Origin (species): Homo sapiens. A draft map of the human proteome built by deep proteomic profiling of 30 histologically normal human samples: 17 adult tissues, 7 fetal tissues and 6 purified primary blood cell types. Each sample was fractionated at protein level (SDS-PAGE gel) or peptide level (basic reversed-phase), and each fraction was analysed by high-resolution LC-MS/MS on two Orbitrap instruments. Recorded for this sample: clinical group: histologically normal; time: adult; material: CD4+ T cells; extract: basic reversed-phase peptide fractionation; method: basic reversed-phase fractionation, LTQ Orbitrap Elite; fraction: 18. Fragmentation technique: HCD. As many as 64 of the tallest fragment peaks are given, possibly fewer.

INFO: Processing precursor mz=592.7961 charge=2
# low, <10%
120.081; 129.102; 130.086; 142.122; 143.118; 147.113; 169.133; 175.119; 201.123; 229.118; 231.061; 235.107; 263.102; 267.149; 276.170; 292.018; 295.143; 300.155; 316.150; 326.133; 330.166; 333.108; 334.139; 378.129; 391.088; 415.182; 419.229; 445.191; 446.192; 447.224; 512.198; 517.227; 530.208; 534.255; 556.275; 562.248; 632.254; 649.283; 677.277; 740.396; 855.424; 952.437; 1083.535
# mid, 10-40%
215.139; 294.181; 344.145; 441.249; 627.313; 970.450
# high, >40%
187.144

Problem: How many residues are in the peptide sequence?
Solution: Peptide length = 10 residues.

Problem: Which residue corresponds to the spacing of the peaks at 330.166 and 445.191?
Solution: Measured gap 115.025 versus residue mass 115.027: a match to aspartate (D).

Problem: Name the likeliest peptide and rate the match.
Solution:
#1 TLDDLADFFK	near certain

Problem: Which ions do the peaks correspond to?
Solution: 147.113 y1, 294.181 y2, 441.249 y3, 556.275 y4, 627.313 y5, 740.396 y6, 855.424 y7, 970.450 y8, 1083.535 y9, 215.139 b2, 330.166 b3, 445.191 b4, 129.102 y1-H2O, 130.086 y1-NH3, 276.170 y2-H2O, 952.437 y8-H2O, 187.144 a2, 201.123 int LD-CO, 229.118 int LD, 231.061 int DD, 235.107 int DF-CO, 263.102 int DF, 267.149 int FF-CO, 295.143 int FF, 300.155 int DLA, 334.139 int ADF, 344.145 int LDD, 415.182 int DDLA, 447.224 int LADF, 120.081 F immonium

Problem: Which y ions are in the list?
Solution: y1, y2, y3, y4, y5, y6, y7, y8 and y9.

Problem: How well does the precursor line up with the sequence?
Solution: Computed m/z 592.7953, giving +1.3 ppm error.